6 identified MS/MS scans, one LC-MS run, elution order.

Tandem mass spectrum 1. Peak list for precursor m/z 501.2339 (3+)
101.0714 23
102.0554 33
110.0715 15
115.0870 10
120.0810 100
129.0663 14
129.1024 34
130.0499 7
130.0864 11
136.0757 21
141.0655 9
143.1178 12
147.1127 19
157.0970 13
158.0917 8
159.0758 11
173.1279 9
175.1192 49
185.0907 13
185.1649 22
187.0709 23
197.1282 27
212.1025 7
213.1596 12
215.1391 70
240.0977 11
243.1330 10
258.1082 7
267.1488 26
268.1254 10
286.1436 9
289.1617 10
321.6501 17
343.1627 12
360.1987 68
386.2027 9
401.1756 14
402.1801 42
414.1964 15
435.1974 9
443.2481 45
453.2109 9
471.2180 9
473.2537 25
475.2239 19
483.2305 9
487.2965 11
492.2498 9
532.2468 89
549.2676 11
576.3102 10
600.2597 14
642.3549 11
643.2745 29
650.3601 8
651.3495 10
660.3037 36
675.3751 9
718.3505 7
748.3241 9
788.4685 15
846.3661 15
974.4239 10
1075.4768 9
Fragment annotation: 175.1192 (y1); 360.1987 (y3); 475.2239 (y4); 532.2468 (y5); 660.3037 (y6); 846.3661 (y8); 974.4239 (y10); 1075.4768 (y11); 243.1330 (b2); 158.0917 (y1-NH3); 643.2745 (y6-NH3); 321.6501 (y6-H2O++); 102.0554 (a1); 215.1391 (a2); 240.0977 (internal-AGE-H2O); 258.1082 (internal-AGE); 343.1627 (internal-PSTG); 414.1964 (internal-PSTGA); 471.2180 (internal-PSTGAG); 101.0714 (imm(Q))
ID: ELPSTGAGEQGDGQR
Match confidence: 99%

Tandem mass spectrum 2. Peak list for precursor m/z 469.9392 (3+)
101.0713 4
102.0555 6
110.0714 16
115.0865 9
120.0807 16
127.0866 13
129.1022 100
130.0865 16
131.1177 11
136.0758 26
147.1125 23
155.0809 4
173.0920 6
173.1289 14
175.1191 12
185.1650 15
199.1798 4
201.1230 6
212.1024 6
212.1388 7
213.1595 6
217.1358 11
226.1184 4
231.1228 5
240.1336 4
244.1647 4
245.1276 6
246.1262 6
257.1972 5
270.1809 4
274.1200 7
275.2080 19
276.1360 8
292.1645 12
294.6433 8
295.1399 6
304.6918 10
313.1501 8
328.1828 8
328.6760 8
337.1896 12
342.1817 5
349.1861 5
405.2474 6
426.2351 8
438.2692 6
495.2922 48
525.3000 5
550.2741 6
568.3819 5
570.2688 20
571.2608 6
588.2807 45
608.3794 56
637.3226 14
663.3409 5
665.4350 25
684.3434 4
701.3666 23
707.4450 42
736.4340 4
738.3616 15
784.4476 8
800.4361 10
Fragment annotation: 147.1125 (y1); 275.2080 (y2); 438.2692 (y3); 495.2922 (y4); 608.3794 (y5); 304.6918 (y5++); 707.4450 (y6); 276.1360 (b2); 588.2807 (b5); 294.6433 (b5++); 701.3666 (b6); 800.4361 (b7); 129.1022 (y1-H2O); 130.0865 (y1-NH3); 257.1972 (y2-H2O); 212.1388 (b2-CH4SO); 570.2688 (b5-H2O); 571.2608 (b5-NH3); 684.3434 (b6-NH3); 342.1817 (b6-H2O++); 736.4340 (b7-CH4SO); 185.1650 (internal-LV-CO); 212.1024 (internal-PN); 213.1595 (internal-LV); 270.1809 (internal-VIG); 292.1645 (internal-YK); 295.1399 (internal-PNT-H2O); 313.1501 (internal-PNT); 349.1861 (internal-GYK); 426.2351 (internal-PNTL); 525.3000 (internal-PNTLV); 136.0758 (imm(Y))
ID: M[Oxidation]KPNTLVIGYKK
Match confidence: 99%

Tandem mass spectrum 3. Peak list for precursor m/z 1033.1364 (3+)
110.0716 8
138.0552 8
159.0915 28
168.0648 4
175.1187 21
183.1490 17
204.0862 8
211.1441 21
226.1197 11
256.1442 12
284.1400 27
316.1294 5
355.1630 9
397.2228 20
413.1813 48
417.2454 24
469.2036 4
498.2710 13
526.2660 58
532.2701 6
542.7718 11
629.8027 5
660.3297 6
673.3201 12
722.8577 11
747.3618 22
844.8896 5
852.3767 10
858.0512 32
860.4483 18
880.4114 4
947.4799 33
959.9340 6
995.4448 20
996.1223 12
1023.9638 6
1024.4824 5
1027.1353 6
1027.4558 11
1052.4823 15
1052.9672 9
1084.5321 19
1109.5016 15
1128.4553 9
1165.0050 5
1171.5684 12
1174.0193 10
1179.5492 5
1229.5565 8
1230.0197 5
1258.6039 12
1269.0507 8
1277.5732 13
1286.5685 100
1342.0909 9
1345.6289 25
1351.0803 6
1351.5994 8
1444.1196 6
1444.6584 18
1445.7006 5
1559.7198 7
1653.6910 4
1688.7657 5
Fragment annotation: 175.1187 (y1); 417.2454 (y3); 532.2701 (y4); 660.3297 (y5); 747.3618 (y6); 860.4483 (y7); 947.4799 (y8); 1084.5321 (y9); 542.7718 (y9++); 1171.5684 (y10); 1258.6039 (y11); 629.8027 (y11++); 1345.6289 (y12); 673.3201 (y12++); 722.8577 (y13++); 1559.7198 (y14); 1688.7657 (y15); 844.8896 (y15++); 959.9340 (y17++); 995.4448 (y18++); 1023.9638 (y19++); 1052.4823 (y20++); 1109.5016 (y21++); 1174.0193 (y22++); 1286.5685 (y24++); 1351.0803 (y25++); 1444.1196 (y26++); 211.1441 (b2); 397.2228 (b3); 526.2660 (b4); 880.4114 (b7); 1179.5492 (b11); 1653.6910 (b15); 1165.0050 (y22-H2O++); 1277.5732 (y24-H2O++); 1342.0909 (y25-H2O++); 183.1490 (a2); 498.2710 (a4); 1027.1353 (p-H2O+++); 1027.4558 (p-NH3+++); 226.1197 (internal-PQ); 256.1442 (internal-PW-CO); 284.1400 (internal-PW); 316.1294 (internal-WE); 355.1630 (internal-EPQ); 413.1813 (internal-PWE); 469.2036 (internal-PQEN); 110.0716 (imm(H)); 159.0915 (imm(W))
ID: LPWEPQENGGATEEDVSSSHSLSQDLER
Match confidence: 99%

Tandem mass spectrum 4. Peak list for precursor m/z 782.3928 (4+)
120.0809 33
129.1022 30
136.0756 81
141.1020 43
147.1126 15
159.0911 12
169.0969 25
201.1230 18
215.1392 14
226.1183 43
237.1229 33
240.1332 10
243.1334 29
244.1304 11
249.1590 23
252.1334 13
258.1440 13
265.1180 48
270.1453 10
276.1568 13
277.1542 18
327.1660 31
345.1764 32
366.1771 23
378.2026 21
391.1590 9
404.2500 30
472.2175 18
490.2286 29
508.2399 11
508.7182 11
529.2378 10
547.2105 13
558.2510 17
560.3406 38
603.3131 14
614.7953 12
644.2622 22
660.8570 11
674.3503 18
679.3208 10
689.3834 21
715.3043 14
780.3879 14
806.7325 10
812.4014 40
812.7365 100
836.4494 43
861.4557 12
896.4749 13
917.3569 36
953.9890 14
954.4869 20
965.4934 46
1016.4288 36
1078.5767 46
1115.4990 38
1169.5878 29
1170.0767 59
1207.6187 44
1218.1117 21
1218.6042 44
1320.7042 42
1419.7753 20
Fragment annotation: 147.1126 (y1); 276.1568 (y2); 404.2500 (y3); 560.3406 (y5); 689.3834 (y6); 836.4494 (y7); 965.4934 (y8); 1078.5767 (y9); 1207.6187 (y10); 1320.7042 (y11); 660.8570 (y11++); 1419.7753 (y12); 896.4749 (y16++); 953.9890 (y17++); 1169.5878 (y21++); 1218.1117 (y22++); 812.4014 (y22+++); 244.1304 (b3); 345.1764 (b4); 508.2399 (b5); 129.1022 (y1-H2O); 258.1440 (y2-H2O); 226.1183 (b3-H2O); 327.1660 (b4-H2O); 490.2286 (b5-H2O); 603.3131 (b6-H2O); 674.3503 (b7-H2O); 141.1020 (internal-AP-CO); 169.0969 (internal-AP); 201.1230 (internal-VT); 215.1392 (internal-LE-CO); 237.1229 (internal-TY-CO); 243.1334 (internal-LE); 249.1590 (internal-YI-CO); 252.1334 (internal-PPG); 265.1180 (internal-TY); 277.1542 (internal-YI); 366.1771 (internal-PPGN); 378.2026 (internal-TYI); 529.2378 (internal-PPGNY); 120.0809 (imm(F)); 136.0756 (imm(Y)); 812.7365 (y22+++ isotope); 954.4869 (y17++ isotope); 1218.6042 (y22++ isotope)
ID: GSVTYIAPPGNYDASDVVLELEFEGVKEK
Match confidence: 99%

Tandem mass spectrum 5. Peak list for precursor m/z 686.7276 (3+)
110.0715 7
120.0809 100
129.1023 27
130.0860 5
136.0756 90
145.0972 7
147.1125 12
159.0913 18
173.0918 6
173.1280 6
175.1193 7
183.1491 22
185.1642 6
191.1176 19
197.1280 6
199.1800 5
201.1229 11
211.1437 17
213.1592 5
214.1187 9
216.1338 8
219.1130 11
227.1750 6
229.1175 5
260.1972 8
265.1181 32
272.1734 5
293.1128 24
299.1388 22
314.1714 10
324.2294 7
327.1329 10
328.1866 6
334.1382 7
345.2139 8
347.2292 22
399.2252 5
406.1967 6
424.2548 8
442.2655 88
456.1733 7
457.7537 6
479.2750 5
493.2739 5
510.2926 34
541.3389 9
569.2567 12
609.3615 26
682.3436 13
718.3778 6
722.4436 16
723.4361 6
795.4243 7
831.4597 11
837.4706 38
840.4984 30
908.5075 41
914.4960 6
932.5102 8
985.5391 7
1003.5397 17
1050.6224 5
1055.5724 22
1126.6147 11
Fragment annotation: 147.1125 (y1); 345.2139 (y3); 442.2655 (y4); 541.3389 (y5); 840.4984 (y7); 1050.6224 (y9); 327.1329 (b2); 456.1733 (b3); 569.2567 (b4); 682.3436 (b5); 795.4243 (b6); 129.1023 (y1-H2O); 130.0860 (y1-NH3); 328.1866 (y3-NH3); 424.2548 (y4-H2O); 299.1388 (a2); 406.1967 (internal-YEL); 136.0756 (imm(Y)); 159.0913 (imm(W))
ID: YYELLIVNPIWLVPPTK
Match confidence: 99%

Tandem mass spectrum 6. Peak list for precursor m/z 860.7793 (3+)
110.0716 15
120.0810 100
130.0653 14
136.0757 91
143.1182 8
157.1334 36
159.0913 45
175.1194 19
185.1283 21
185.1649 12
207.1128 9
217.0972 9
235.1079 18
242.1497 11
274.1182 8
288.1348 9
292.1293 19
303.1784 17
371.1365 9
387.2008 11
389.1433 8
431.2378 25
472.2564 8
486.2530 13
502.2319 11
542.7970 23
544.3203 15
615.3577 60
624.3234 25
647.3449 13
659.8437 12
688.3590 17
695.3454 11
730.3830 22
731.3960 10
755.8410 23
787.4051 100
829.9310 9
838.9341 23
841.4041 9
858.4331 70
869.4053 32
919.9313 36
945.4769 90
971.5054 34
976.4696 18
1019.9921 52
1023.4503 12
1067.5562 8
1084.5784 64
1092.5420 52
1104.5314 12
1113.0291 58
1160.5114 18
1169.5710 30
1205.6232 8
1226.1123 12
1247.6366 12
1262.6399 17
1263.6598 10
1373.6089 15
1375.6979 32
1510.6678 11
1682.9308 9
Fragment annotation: 175.1194 (y1); 303.1784 (y2); 431.2378 (y3); 544.3203 (y4); 615.3577 (y5); 730.3830 (y6); 787.4051 (y7); 858.4331 (y8); 945.4769 (y9); 1092.5420 (y10); 1205.6232 (y11); 1262.6399 (y12); 1067.5562 (y20++); 971.5054 (b8); 1084.5784 (b9); 1247.6366 (b10); 1375.6979 (b12); 841.4041 (b7-NH3); 157.1334 (internal-AL-CO); 185.1283 (internal-AL); 207.1128 (internal-YA-CO); 235.1079 (internal-YA); 242.1497 (internal-LQ); 292.1293 (internal-YAG); 695.3454 (internal-PWPTNV); 120.0810 (imm(F)); 136.0757 (imm(Y)); 159.0913 (imm(W))
ID: YPWPTNVLLYAGLFSAGDALQQR
Match confidence: 98%

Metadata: Sample source (organism): Mus musculus. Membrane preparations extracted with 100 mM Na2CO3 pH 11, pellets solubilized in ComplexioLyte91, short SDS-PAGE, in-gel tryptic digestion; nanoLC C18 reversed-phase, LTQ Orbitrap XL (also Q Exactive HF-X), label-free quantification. Conditions of this sample: genotype: wild type; material: kidney; extract: integral membrane fraction (carbonate-extracted); time: adult. Peptides were generated by digestion with trypsin.